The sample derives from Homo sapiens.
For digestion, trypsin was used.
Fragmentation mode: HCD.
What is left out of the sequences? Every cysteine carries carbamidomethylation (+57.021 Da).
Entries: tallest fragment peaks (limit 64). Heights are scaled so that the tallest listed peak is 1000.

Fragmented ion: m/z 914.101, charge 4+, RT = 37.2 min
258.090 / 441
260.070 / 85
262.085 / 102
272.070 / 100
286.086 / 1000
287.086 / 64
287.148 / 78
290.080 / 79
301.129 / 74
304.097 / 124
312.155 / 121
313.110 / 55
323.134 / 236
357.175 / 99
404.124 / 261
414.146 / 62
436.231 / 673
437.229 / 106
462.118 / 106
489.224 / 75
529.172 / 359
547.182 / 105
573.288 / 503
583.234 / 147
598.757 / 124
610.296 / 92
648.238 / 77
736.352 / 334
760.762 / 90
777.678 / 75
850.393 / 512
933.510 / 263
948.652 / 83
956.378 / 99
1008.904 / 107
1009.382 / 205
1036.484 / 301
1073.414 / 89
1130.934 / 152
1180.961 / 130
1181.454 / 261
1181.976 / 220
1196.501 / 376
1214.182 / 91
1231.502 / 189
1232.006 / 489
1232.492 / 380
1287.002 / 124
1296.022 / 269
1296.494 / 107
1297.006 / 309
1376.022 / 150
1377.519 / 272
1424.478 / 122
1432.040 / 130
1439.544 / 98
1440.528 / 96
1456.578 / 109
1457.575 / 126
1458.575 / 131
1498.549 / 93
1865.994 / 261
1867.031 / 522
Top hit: [Acetyl]-TCQDINECETTNECREDEMCWNYHGGFR
Certainty: confident
Mods: acetylation on the N-terminus
Formula: C146H213N45O56S5
Calculated mass: 3652.3806 Da
Protein match: EGF-containing fibulin-like extracellular matrix protein 1 (EFEMP1, Q12805)
Measured neutral mass: 3652.375 Da
Order not fixed by the main ion series: T1-C2, Q3-D4, I5-N6, T11-N12, C14-D17, E18-M19, G25-R28
Identified fragments: 436.23 -> y4, 573.29 -> y5, 287.15 -> y5^2, 736.35 -> y6, 850.39 -> y7, 1036.48 -> y8, 1196.50 -> y9, 598.76 -> y9^2, 1456.58 -> y11, 1008.90 -> y15^2, 1073.41 -> y16^2, 1180.96 -> y18^2, 1231.50 -> y19^2, 1296.02 -> y20^2, 1376.02 -> y21^2, 1440.53 -> y22^2, 304.10 -> b2, 547.18 -> b4, 1439.54 -> y11-NH3, 1287.00 -> y20-H2O^2, 1432.04 -> y22-NH3^2, 286.09 -> b2-H2O, 414.15 -> b3-H2O, 529.17 -> b4-H2O, 262.09 -> EC-CO internal, 272.07 -> EC-H2O internal, 290.08 -> EC internal, 301.13 -> WN internal, 357.18 -> QDI internal, 404.12 -> CQD internal, 1181.45 -> y18^2 13C, 1232.01 -> y19^2 13C, 1457.58 -> y11 13C, 1458.58 -> y11 13C2